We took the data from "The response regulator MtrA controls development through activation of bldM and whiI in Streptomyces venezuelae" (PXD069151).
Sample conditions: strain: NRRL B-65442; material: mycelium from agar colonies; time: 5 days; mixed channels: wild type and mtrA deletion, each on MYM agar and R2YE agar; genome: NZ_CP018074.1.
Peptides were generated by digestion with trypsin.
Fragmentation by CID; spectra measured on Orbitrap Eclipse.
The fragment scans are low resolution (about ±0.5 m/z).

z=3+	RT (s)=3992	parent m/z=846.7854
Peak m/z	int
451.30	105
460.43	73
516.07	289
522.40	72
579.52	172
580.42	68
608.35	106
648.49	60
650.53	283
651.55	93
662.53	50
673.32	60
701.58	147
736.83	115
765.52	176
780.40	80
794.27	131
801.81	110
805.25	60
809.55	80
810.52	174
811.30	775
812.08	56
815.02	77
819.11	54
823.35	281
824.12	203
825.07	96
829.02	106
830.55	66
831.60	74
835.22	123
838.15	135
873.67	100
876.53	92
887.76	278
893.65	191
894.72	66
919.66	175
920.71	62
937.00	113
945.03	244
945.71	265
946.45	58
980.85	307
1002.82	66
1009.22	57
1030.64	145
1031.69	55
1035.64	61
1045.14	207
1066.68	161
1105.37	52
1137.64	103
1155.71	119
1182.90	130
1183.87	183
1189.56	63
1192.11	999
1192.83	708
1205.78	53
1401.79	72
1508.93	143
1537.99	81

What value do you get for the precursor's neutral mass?
2537.334 Da, the result of (m/z minus 1.00728) times 3.

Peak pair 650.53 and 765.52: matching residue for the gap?
Gap 114.99: aspartate (D), residue mass 115.03.

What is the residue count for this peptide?
Its length is 19 residues.

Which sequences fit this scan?
[+304.2071]-ETLSIAFAGEGQHQDAGAK[+304.2071]
Probability correct: 99%

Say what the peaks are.
y1 (451.30); y7^2+ (516.07); y2 (522.40); y3 (579.52); y3 M+1 (580.42); y9^2+ (608.35); b3 (648.49); y4 (650.53); y4 M+1 (651.55); b10^2+ (662.53); y11^2+ (701.58); y12^2+ (736.83); y5 (765.52); y13^2+ (810.52); b13^2+ (823.35); b5-H2O (830.55); y6-NH3 (876.53); b14^2+ (887.76); y6 (893.65); y6 M+1 (894.72); b6 (919.66); b6 M+1 (920.71); b15^2+ (945.03); b16^2+ (980.85); y17^2+ (1002.82); b17^2+ (1009.22); y7 (1030.64); y7 M+1 (1031.69); b18-H2O^2+ (1035.64); b7 (1066.68); b8 (1137.64); y11 (1401.79); b12 (1508.93)

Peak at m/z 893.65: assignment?
For m/z 893.65, the assignment is y6: the last 6 residues (QDAGAK), charge 1+.